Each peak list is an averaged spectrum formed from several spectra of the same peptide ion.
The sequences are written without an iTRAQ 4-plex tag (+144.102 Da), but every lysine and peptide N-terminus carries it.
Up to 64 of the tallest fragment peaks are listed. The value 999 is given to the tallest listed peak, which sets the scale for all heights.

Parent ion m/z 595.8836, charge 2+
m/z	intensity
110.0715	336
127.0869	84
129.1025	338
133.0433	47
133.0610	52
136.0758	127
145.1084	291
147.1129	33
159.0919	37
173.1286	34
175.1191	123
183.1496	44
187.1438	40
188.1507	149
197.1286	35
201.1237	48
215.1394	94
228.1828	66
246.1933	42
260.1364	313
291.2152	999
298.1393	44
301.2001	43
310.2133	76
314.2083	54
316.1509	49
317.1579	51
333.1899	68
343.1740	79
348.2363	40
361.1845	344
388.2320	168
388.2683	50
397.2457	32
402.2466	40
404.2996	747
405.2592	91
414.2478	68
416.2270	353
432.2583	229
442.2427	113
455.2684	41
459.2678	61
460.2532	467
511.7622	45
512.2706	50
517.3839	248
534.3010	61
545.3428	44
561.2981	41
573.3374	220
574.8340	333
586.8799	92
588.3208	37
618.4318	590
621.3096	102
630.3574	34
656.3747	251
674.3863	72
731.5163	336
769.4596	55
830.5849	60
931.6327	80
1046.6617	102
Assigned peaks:
291.2152	y1 +K
404.2996	y2 +L
517.3839	y3 +I
618.4318	y4 +T
731.5163	y5 +I
830.5849	y6 +V
931.6327	y7 +T
260.1364	b1 +D
361.1845	b2 +T
460.2532	b3 +V
573.3374	b4 +I
674.3863	b5 +T
343.1740	b2-18
442.2427	b3-18
656.3747	b5-18
769.4596	b6-18
333.1899	a2
432.2583	a3
545.3428	a4
586.8799	p-18^2+
173.1286	internal-TV-28
187.1438	internal-IT-28
197.1286	internal-IT-18
201.1237	internal-TV
215.1394	internal-IT
314.2083	internal-TVI
145.1084	tag ion
Rank 1: DTVITILK (confidence 0.99)
Modified residues: only the fixed ones; Formula: C49[13C]6H99N11[15N]2O15; Calculated monoisotopic mass: 1189.7526 Da; Matched intensity: 63%; Bond coverage: 7 of 7; Order not shown by the fragments: none

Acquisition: organism=Plasmodium falciparum. Tandem mass spectra were obtained by HCD.